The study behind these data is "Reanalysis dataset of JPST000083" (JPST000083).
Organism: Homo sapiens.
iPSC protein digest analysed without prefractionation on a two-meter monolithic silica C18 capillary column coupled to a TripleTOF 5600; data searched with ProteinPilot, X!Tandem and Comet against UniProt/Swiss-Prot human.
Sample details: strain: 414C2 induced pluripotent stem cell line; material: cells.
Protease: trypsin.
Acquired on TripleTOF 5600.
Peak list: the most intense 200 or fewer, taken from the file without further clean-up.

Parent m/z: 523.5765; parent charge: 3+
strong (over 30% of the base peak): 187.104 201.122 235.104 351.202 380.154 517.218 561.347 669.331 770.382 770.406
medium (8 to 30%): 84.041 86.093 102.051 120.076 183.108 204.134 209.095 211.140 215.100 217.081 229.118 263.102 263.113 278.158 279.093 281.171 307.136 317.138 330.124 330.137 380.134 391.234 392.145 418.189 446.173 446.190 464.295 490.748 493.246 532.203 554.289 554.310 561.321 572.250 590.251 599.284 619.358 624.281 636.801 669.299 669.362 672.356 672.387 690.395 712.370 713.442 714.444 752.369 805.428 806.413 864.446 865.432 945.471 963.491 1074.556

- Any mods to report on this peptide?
  Negative.

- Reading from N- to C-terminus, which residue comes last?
  K, that is, lysine.

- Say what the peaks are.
  204.134 = y2+ | 351.202 = y3+ | 464.295 = y4+ | 561.347 = y5+ | 281.171 = y5++ | 690.395 = y6+ | 963.491 = y9+ | 215.100 = b2+ | 330.124 = b3+ | 945.471 = y9-H2O+ | 669.299 = y12-NH3++ | 392.145 = int. DFE

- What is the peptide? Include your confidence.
  DVDFEGTDEPIFGK - 99%

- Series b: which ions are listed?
  b2 and b3.